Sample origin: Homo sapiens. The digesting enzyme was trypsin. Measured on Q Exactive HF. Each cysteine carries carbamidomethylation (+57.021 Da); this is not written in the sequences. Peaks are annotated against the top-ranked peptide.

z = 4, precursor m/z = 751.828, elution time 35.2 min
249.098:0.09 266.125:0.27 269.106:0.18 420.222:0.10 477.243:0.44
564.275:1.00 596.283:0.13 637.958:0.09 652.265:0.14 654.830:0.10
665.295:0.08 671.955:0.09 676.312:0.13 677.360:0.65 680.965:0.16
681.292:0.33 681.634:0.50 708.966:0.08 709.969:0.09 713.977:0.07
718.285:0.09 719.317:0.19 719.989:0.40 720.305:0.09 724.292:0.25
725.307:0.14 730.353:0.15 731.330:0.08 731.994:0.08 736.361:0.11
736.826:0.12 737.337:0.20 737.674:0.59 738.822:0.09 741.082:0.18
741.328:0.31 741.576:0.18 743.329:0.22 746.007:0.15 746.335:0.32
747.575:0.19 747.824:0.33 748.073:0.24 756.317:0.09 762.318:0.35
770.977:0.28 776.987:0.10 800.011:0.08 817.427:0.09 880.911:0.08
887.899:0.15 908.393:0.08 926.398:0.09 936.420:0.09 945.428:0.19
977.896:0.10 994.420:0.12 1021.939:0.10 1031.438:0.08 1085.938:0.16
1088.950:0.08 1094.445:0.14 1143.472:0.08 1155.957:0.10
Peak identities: 420.222: y4, 477.243: y5 +G, 564.275: y6 +S, 677.360: y7 +L, 266.125: b2 +HQ, 596.283: b6, 926.398: b9 +SQD, 977.896: b18^2, 652.265: b18^3, 1085.938: b20^2 +SE, 724.292: b20^3, 817.427: y8-NH3, 1031.438: y19-NH3^2, 1088.950: y20-NH3^2, 249.098: b2-NH3, 908.393: b9-H2O, 1155.957: b21-NH3^2, 747.575: precursor-NH3^4, 747.824: precursor-NH3^4 isotope, 748.073: precursor-NH3^4 2nd isotope
Leading candidate: HQGSSVSQDSDSERHSDDSER(cit)LSGSASR [low]
Measured neutral mass: 3003.283 Da